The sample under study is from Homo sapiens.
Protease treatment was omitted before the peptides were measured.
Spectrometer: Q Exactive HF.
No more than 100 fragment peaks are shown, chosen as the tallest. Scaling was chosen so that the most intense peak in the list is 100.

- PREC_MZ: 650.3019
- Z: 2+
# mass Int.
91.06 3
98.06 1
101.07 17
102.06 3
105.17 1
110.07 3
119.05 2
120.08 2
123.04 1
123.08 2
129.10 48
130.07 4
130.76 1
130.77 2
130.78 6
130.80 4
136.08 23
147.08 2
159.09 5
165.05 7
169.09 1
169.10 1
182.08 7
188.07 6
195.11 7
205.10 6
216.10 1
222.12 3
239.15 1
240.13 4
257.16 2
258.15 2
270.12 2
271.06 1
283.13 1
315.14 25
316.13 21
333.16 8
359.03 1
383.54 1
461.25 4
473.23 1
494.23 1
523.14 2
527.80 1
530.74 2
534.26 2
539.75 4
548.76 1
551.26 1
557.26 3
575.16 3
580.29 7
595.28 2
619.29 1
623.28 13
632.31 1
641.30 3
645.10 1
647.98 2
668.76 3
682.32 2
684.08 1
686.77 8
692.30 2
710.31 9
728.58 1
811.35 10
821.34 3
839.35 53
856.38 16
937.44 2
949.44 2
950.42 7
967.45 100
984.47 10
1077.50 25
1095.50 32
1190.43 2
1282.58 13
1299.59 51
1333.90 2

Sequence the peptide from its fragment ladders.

The 2+ precursor at m/z 650.3019 corresponds to a neutral mass of 1298.589 Da.

The y ladder begins at 19.018 (water plus a proton) and is read from the C-terminus:
y1 205.10: +186.08 = W
y2 333.16: +128.06 = Q
y3 461.25: +128.09 = K
MH+ minus the last y ion: 838.35 = unidentified residues

Stepping through the b ions from the N-terminus, beginning from a proton (1.007):
b? 494.23: +493.22 = unidentified residues
b? 623.28: +129.05 = E
b? 710.31: +87.03 = S
b? 839.35: +129.04 = E
b? 967.45: +128.10 = K
b? 1095.50: +128.05 = Q
Subtract the last b ion from the whole peptide (MH+, less water): 186.09 = W

Reading, N- to C-terminus: [493.22]ESEKQW (unresolved stretches are given as masses).

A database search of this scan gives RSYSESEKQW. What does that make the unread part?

493.22: RSYS, 493.228 by calculation
Its calculated mass is 1298.589 Da, and the precursor gives 1298.589.

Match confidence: very high
Marked peaks:
Q immonium: 101.07
E immonium: 102.06
Y immonium: 136.08
W immonium: 159.09
y1: 205.10
internal EK-H2O: 240.13
internal KQ: 257.16
internal EK: 258.15
y2-H2O: 315.14
y2-NH3: 316.13
y2: 333.16
y3: 461.25
internal SEKQ: 473.23
b4: 494.23
a5: 595.28
b5: 623.28
p-H2O²⁺: 641.30
b6-H2O: 692.30
b6: 710.31
a7: 811.35
b7-H2O: 821.34
b7: 839.35
b8-H2O: 949.44
b8-NH3: 950.42
b8: 967.45
b9-H2O: 1077.50
b9: 1095.50
p: 1299.59